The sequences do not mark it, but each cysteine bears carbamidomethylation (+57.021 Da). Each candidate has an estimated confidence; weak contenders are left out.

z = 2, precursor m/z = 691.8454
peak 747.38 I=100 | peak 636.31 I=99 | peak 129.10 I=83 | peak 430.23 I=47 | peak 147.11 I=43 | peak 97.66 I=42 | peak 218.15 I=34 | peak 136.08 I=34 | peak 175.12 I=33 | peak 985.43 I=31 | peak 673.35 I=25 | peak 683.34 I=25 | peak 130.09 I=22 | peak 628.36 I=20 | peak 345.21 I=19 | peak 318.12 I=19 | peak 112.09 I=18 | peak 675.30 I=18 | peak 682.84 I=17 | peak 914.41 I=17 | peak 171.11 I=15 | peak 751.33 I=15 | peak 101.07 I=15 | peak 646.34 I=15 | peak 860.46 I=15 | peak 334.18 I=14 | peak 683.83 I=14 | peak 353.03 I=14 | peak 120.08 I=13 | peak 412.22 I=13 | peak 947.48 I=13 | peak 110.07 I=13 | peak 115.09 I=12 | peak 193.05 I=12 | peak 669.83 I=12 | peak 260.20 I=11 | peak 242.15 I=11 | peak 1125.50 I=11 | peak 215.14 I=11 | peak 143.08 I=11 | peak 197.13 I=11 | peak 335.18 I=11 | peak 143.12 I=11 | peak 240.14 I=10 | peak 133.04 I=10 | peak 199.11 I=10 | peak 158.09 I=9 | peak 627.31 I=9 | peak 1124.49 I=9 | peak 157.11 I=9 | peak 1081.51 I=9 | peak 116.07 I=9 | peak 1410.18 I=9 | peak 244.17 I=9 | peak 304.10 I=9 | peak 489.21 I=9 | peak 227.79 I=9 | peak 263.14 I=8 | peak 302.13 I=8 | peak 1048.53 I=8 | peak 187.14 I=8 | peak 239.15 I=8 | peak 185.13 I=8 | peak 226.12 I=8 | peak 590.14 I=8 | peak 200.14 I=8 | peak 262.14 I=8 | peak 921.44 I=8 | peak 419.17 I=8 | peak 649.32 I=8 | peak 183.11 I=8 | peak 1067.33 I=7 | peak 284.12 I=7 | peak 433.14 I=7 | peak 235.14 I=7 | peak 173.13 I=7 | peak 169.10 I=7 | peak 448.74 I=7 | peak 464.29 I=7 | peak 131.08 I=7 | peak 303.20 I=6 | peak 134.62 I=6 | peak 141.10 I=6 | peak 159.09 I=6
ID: AAVRAYDLSTCR (almost certain, 99%)
PTMs: only the fixed ones
Chemical formula: C57H95N19O19S
Monoisotopic mass: 1381.6772 Da
Error: -0.7 ppm
Explained intensity: 38%
Measured neutral mass: 1381.676 Da
Residues the ladder does not order: none
What each peak is: 112.09 -> imm. R-NH3; 115.09 -> a2; 133.04 -> imm. C(cam); 136.08 -> imm. Y; 143.08 -> b2; 157.11 -> y1-H2O; 158.09 -> y1-NH3; 175.12 -> y1; 242.15 -> b3; 318.12 -> y2-NH3; 419.17 -> y3-NH3; 636.31 -> y5; 682.84 -> precursor-H2O^2; 683.34 -> precursor-NH3^2; 747.38 -> b7; 751.33 -> y6; 860.46 -> b8; 914.41 -> y7; 947.48 -> b9; 985.43 -> y8; 1048.53 -> b10

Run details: Sample details: organism: Homo sapiens; material: dental calculus (archaeological). Enzyme used for proteolysis: trypsin. Fragmentation by HCD; spectra measured on Q Exactive Plus.